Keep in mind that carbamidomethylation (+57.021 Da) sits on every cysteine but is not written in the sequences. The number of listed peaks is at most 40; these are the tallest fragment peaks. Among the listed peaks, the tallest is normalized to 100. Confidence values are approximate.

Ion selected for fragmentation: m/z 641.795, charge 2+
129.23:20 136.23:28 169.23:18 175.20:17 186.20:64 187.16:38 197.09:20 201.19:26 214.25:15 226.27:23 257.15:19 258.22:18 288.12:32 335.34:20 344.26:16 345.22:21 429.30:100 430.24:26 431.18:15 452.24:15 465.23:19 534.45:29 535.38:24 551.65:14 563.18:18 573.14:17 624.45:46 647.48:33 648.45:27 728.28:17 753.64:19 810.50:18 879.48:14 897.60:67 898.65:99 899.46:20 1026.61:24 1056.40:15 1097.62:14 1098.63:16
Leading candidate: ANAESYLAQCR (very high, 99%)
Mods: only the fixed ones | Formula: C52H83N17O19S | Theoretical neutral mass: 1281.5772 Da | Explained intensity: 32% | Backbone bonds with an ion: 8 of 10
Ions assigned:
| m/z | ion |
|---|---|
| 175.20 | y(1) |
| 335.34 | y(2) |
| 534.45 | y(4) |
| 647.48 | y(5) |
| 810.50 | y(6) |
| 897.60 | y(7) |
| 1026.61 | y(8) |
| 1097.62 | y(9) |
| 186.20 | b(2) |
| 257.15 | b(3) |
| 169.23 | b(2)-NH3 |
| 136.23 | Y immonium |

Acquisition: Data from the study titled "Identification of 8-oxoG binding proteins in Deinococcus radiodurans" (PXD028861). The sample comes from Deinococcus radiodurans R1 = ATCC 13939 = DSM 20539. The sample: strain: R1 (ATCC 13939); material: whole-cell lysate; genotype: wild type; treatment: 8-oxoG-modified RNA bait; medium: TGY; time: harvested at OD600 0.8; extract: RNA affinity pull-down eluate. Protease: trypsin. The method of fragmentation was HCD. Expect fragment mass errors of up to 0.5 m/z.